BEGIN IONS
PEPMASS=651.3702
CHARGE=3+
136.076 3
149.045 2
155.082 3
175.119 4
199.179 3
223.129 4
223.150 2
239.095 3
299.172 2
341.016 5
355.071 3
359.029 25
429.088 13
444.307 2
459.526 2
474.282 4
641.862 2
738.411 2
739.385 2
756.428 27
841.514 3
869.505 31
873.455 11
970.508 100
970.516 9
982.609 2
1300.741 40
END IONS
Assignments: 175.119 -> y1, 474.282 -> y3, 873.455 -> y7, 970.508 -> y8, 756.428 -> b7, 869.505 -> b8, 738.411 -> b7-H2O, 841.514 -> a8, 155.082 -> internal-PG, 299.172 -> internal-IGQ
Top candidate: KLSEIGQIIPGVNEWLR
Probability: 90%
Calculated mass: 1951.0891 Da
Precursor mass error: -0.2 ppm
Cleavages seen: 6 of 16
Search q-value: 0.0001
Species: Nitrososphaera viennensis
Stretches of unproven order: K1-Q7, G11-E14, W15-L16

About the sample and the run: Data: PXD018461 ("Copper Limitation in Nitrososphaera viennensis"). Species sampled: Nitrososphaera viennensis EN76. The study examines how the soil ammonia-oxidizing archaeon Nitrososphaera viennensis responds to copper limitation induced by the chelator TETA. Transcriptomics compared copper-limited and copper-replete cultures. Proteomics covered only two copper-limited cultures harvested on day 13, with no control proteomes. Biomass filtered, bead-beating lysis, TRIzol protein extraction, methanol/acetone wash, in-solution Lys-C/trypsin digestion, desalting; 0.5 µg peptides on EASY-Spray C18, label-free DDA HCD on Q Exactive Plus. Experimental condition: strain: EN76; material: cells; treatment: copper limitation (TETA chelator); time: 13 days; extract: TRIzol protein extract. The sample was digested using trypsin. Instrument: Q Exactive Plus. Peaks come from MaxQuant's processed lists, in which most multiply charged fragments are given as 1+.